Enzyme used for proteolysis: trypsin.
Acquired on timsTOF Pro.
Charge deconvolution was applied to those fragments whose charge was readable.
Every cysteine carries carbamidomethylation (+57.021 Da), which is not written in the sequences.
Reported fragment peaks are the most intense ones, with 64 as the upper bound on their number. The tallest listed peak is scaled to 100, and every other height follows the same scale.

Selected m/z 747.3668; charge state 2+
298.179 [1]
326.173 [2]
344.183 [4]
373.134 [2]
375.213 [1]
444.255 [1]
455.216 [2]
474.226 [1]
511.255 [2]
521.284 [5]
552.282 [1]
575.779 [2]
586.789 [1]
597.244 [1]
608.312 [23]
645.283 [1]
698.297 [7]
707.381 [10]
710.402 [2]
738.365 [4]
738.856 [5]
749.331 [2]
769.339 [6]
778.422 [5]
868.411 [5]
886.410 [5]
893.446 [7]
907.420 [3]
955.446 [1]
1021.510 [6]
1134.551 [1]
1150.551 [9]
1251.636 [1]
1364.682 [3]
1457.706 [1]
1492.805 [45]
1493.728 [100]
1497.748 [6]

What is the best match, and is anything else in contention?
EK(+86.04)EQDAVSFQAR
Certainty: 90%

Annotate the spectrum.
326.173: b2-H2O | 344.183: b2 | 373.134: EQD internal | 455.216: b3-H2O | 511.255: y9²⁺ | 521.284: y4 | 575.779: y10²⁺ | 608.312: y5 | 698.297: b5-H2O | 707.381: y6 | 738.365: precursor-H2O²⁺ | 738.856: precursor-NH3²⁺ | 769.339: b6-H2O | 778.422: y7 | 868.411: b7-H2O | 886.410: b7 | 893.446: y8 | 955.446: b8-H2O | 1021.510: y9 | 1150.551: y10 | 1364.682: y11 | 1493.728: precursor

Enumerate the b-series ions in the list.
b2 and b7.

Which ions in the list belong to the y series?
y4, y5, y6, y7, y8, y9, y10 and y11.

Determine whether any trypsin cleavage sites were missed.
No site was missed.

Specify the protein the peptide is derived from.
Coiled-coil domain-containing protein 91 (Ccdc91, Q9D8L5), residues 177 to 188.